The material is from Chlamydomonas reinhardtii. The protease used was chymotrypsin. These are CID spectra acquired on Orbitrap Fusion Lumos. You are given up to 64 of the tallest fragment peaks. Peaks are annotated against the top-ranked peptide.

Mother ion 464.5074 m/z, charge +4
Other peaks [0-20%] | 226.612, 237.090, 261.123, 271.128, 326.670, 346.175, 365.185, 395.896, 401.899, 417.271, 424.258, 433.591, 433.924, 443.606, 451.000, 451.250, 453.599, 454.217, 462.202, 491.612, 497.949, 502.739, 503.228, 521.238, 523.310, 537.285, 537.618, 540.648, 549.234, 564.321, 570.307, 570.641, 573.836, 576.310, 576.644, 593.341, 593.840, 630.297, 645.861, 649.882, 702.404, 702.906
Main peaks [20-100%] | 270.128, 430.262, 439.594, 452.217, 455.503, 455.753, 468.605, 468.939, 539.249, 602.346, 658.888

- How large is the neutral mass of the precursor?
  The m/z less the proton mass (1.00728), all multiplied by 4, is 1854.000 Da.

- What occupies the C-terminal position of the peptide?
  Residue: methionine (M).

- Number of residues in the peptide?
  17 residues in total.

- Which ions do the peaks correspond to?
  237.090 y2 | 365.185 y3 | 452.217 y4 | 226.612 y4 2+ | 539.249 y5 | 270.128 y5 2+ | 326.670 y6 2+ | 576.310 y16 3+ | 417.271 b7 2+ | 523.310 b9 2+ | 573.836 b10 2+ | 602.346 b11 2+ | 401.899 b11 3+ | 658.888 b12 2+ | 439.594 b12 3+ | 702.404 b13 2+ | 468.605 b13 3+ | 521.238 y5-H2O | 261.123 y5-H2O 2+ | 346.175 y7-H2O 2+ | 454.217 y9-H2O 2+ | 502.739 y10-H2O 2+ | 503.228 y10-NH3 2+ | 593.341 b11-H2O 2+ | 649.882 b12-H2O 2+ | 468.939 b13 3+ isotope | 576.644 y16 3+ isotope | 593.840 b11-H2O 2+ isotope | 702.906 b13 2+ isotope

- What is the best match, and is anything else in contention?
  KVLKQVHPDTGISSKAM(+15.99)
Match confidence: very strong, 99%

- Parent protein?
  Histone H2B.3 (P54346), residues 72 to 88 (not unique: other genes encoding it, 19).